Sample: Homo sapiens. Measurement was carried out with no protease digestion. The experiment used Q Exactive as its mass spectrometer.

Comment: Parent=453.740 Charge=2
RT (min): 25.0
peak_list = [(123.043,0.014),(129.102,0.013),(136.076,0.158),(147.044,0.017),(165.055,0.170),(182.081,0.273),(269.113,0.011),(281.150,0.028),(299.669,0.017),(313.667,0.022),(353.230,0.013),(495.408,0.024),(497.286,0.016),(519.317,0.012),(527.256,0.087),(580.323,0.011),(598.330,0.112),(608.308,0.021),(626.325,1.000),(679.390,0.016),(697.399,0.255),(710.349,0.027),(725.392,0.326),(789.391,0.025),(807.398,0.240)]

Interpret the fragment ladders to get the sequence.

The precursor ion at m/z 453.740 carries charge 2+, so its neutral mass is 905.465 Da.

y ladder from the C-terminus, baseline water + proton = 19.018:
y1 182.081: +163.063 = Y
y2 281.150: +99.069 = V
y? 710.349: +429.199 = a gap, left open
y? 807.398: +97.049 = P
The last y ion falls 99.07 short of MH+, which corresponds to V

b-ion ladder, read starting at the N-terminus, from a single proton (1.007):
b? 353.230: +352.223 = a gap, left open
b? 497.286: +144.056 = a gap that could be G + S
b? 626.325: +129.039 = E
b? 725.392: +99.067 = V
How far from the last b ion to MH+ minus water? 163.07 = Y

b 353.230 plus y 710.349 differs from the neutral mass plus two protons by 156.10 = R

From these steps alone: VPR(144.056 Da)EVY.

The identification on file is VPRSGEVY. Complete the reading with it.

144.056: SG, 144.053 by calculation
Calculated mass 905.461 Da; observed 905.465 Da.

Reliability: 0.99
Assignments:
y1+	182.081
y2+	281.150
y6+	710.349
y7+	807.398
b3+	353.230
b5+	497.286
b6+	626.325
b6++	313.667
b7+	725.392
y7-H2O+	789.391
b6-H2O+	608.308
a6+	598.330
a7+	697.399
int(PRSGE)	527.256
imm(Y)	136.076